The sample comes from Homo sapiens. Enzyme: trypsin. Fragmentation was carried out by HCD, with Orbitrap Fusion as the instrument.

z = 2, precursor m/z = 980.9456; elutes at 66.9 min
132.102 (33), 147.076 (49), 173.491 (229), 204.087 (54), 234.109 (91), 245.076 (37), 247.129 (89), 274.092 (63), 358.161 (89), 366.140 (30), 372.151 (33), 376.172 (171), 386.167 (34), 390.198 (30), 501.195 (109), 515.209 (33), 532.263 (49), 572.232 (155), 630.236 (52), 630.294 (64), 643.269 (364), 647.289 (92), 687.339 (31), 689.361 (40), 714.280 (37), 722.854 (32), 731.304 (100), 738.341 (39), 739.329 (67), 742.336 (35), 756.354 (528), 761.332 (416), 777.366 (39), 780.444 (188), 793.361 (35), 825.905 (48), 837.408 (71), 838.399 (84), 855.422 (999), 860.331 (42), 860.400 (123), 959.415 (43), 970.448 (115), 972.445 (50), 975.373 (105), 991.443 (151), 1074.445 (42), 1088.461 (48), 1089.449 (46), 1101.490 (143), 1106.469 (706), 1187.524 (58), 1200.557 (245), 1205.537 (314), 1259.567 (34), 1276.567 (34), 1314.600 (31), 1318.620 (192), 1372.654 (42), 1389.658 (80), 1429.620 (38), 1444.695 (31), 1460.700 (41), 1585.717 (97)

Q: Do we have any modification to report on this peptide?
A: The answer is no.

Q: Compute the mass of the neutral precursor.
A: 1959.877 Da [(m/z − 1.00728) × 2].

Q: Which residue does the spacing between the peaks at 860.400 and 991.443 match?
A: The step is 131.043; methionine (M) has residue mass 131.040 and matches it.

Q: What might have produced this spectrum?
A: DQQEAALVDMVNDGVEDL 99%

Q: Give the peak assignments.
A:
ion	m/z
y1	132.102
int. ED	245.076
y2	247.129
y3-H2O	358.161
b3	372.151
y3	376.172
int. QQE	386.167
b4	501.195
y5	532.263
b5	572.232
b6	643.269
y6	647.289
b7-H2O	738.341
b7-NH3	739.329
b7	756.354
y7	761.332
b8-H2O	837.408
b8-NH3	838.399
b8	855.422
y8	860.400
b9	970.448
y9	991.443
y10-H2O	1088.461
y10-NH3	1089.449
b10	1101.490
y10	1106.469
y11-H2O	1187.524
b11	1200.557
y11	1205.537
b12	1314.600
y12	1318.620
y13	1389.658
b13	1429.620
y14	1460.700
b15	1585.717